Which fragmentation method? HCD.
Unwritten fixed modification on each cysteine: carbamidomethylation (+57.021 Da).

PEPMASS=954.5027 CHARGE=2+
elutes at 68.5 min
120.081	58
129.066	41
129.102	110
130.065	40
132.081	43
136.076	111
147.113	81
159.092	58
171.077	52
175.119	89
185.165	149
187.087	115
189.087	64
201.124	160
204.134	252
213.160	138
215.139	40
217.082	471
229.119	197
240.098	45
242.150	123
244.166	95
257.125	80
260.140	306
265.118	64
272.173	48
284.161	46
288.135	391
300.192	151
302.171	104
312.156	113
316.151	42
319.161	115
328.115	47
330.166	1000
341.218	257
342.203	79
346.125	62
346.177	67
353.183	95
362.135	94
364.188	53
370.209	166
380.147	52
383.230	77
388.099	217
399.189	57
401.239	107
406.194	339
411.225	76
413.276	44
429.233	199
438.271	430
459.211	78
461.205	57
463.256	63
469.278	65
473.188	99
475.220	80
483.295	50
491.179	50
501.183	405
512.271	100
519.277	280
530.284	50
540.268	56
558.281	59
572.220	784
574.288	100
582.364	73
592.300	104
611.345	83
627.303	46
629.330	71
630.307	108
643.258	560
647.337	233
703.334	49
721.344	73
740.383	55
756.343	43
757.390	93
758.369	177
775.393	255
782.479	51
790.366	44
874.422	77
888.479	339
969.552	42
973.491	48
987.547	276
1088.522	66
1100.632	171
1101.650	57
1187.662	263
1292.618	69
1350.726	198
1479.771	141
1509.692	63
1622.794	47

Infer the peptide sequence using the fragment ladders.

Neutral precursor mass: 1906.991 Da, from m/z 954.5027 at charge 2+.

Beginning at water plus a proton (19.018), read the y ions from the C-terminus:
y1 147.113: +128.095 = K
y2 204.134: +57.021 = G
y3 319.161: +115.027 = maybe D
y4 406.194: +87.033 = S
y5 519.277: +113.083 = L/I
y6 647.337: +128.060 = Q
y7 775.393: +128.056 = Q
y8 888.479: +113.086 = L/I
y9 987.547: +99.068 = V
y10 1100.632: +113.085 = L/I
y11 1187.662: +87.030 = S
y12 1350.726: +163.064 = Y
y13 1479.771: +129.045 = E
Delta (MH+ - last y): 428.23 = an unread stretch

b ladder as read from the N-terminus, with a proton (1.007) as the base:
b2 217.082: +216.075 = a gap consistent with D + T, or E + S
b3 330.166: +113.084 = L/I
b4 429.233: +99.067 = V
b5 558.281: +129.048 = E
b6 721.344: +163.063 = Y

Combined: {216.075}LVEYSLVLQQLS{115.027}GK. These steps give only the mass of each gap. L stands for leucine or isoleucine, which have the same mass.

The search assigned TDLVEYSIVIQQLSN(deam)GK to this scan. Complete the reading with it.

- TD: calculated 216.075, observed 216.075
- N(deam): calculated 115.027, observed 115.027
Peptide mass: 1906.989 Da (calculated).

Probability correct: 0.99
Peaks accounted for:
| m/z | ion |
|---|---|
| 147.11 | y1 |
| 204.13 | y2 |
| 319.16 | y3 |
| 406.19 | y4 |
| 519.28 | y5 |
| 647.34 | y6 |
| 775.39 | y7 |
| 888.48 | y8 |
| 987.55 | y9 |
| 1100.63 | y10 |
| 1187.66 | y11 |
| 1350.73 | y12 |
| 1479.77 | y13 |
| 740.38 | y13++ |
| 217.08 | b2 |
| 330.17 | b3 |
| 429.23 | b4 |
| 558.28 | b5 |
| 721.34 | b6 |
| 129.10 | y1-H2O |
| 629.33 | y6-H2O |
| 630.31 | y6-NH3 |
| 757.39 | y7-H2O |
| 758.37 | y7-NH3 |
| 312.16 | b3-H2O |
| 411.23 | b4-H2O |
| 540.27 | b5-H2O |
| 703.33 | b6-H2O |
| 790.37 | b7-H2O |
| 189.09 | a2 |
| 302.17 | a3 |
| 401.24 | a4 |
| 530.28 | a5 |
| 185.17 | internal LV-CO |
| 201.12 | internal SI |
| 213.16 | internal LV |
| 229.12 | internal DL |
| 242.15 | internal IQ |
| 257.13 | internal QQ |
| 300.19 | internal SIV |
| 316.15 | internal LSN(deam) |
| 341.22 | internal VIQ |
| 342.20 | internal LVE |
| 346.18 | internal YSI-H2O |
| 362.14 | internal EYS-H2O |
| 364.19 | internal YSI |
| 370.21 | internal IQQ |
| 380.15 | internal EYS |
| 413.28 | internal SIVI |
| 463.26 | internal YSIV |
| 469.28 | internal VIQQ |
| 483.30 | internal IQQL |
| 136.08 | imm(Y) |